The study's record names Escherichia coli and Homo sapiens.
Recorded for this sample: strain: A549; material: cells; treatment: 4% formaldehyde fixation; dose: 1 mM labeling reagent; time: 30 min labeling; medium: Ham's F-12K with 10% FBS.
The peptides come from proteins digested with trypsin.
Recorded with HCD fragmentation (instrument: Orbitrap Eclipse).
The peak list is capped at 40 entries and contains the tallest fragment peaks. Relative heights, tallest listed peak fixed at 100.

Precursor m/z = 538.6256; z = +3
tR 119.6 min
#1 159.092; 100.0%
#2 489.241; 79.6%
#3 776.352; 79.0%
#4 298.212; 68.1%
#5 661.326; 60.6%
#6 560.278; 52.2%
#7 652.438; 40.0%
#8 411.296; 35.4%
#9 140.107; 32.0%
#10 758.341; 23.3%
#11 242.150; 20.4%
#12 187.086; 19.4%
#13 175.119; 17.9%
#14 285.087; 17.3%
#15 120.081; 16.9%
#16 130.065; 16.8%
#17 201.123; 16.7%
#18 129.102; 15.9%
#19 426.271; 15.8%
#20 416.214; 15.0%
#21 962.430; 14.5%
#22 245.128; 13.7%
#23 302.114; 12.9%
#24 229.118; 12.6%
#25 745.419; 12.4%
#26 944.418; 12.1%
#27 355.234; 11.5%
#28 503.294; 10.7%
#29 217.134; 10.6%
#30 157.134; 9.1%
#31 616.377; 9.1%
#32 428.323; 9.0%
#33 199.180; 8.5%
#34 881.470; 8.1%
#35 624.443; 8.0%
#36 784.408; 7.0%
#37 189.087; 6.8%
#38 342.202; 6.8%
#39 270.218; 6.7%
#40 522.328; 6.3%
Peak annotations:
- imm(W), 159.092
- y1, 175.119
- int. LQ, 242.150
- a2, 270.218
- b2, 298.212
- int. WD, 302.114
- int. LQI, 355.234
- b3, 411.296
- int. K[+56.0262]LQ, 426.271
- y4, 489.241
- b4-NH3, 522.328
- y5, 560.278
- a5, 624.443
- b5, 652.438
- y6, 661.326
- y7-H2O, 758.341
- y7, 776.352
- y8-H2O, 944.418
- y8, 962.430
Peptide call: IK[+56.0262]LQIWDTAGQER [fairly high, 90%]
Modified residues: propionylation on K2; Elemental formula: C72H116N20O22; Theoretical neutral mass: 1612.8573 Da; Bonds covered: 8 of 12; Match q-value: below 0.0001; Precursor neutral mass: 1612.855 Da